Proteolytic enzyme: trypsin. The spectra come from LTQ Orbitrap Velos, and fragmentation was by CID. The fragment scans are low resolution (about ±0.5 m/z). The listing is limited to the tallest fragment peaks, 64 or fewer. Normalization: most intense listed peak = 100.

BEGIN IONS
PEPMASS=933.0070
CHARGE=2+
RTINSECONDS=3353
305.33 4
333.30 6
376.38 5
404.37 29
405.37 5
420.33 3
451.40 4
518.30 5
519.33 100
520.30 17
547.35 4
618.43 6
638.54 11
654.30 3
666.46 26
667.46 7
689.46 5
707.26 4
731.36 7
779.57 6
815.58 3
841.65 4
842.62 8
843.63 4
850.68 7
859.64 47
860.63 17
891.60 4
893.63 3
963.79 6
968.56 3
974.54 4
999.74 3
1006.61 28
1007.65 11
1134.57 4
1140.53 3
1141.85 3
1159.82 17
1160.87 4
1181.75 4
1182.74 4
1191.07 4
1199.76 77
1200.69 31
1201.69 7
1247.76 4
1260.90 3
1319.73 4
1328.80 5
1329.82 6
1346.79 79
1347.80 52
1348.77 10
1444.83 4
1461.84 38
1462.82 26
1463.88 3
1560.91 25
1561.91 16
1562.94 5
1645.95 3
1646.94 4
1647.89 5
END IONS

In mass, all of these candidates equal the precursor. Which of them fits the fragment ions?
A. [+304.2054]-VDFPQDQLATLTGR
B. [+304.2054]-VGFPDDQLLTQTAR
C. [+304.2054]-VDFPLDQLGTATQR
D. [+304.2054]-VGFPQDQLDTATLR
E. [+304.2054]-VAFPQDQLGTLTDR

A, namely [+304.2054]-VDFPQDQLATLTGR. The b and y ions that match come to 16 for A, 5 for B, 8 for C, 4 for D and 4 for E.

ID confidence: 0.99
Fragment ions: y3+ at 333.30 | a1+ at 376.38 | b1+ at 404.37 | b1+ isotope at 405.37 | b2+ at 519.33 | b2+ isotope at 520.30 | y5+ at 547.35 | y6+ at 618.43 | a3+ at 638.54 | b3+ at 666.46 | b3+ isotope at 667.46 | y8-H2O+ at 841.65 | y8-NH3+ at 842.62 | y8-NH3+ isotope at 843.63 | y8+ at 859.64 | y8+ isotope at 860.63 | b5+ at 891.60 | y9+ at 974.54 | b6+ at 1006.61 | b6+ isotope at 1007.65 | b7+ at 1134.57 | y11-H2O+ at 1181.75 | y11+ at 1199.76 | y11+ isotope at 1200.69 | b8+ at 1247.76 | y12-H2O+ at 1328.80 | y12-NH3+ at 1329.82 | y12+ at 1346.79 | y12+ isotope at 1347.80 | y13-NH3+ at 1444.83 | y13+ at 1461.84 | y13+ isotope at 1462.82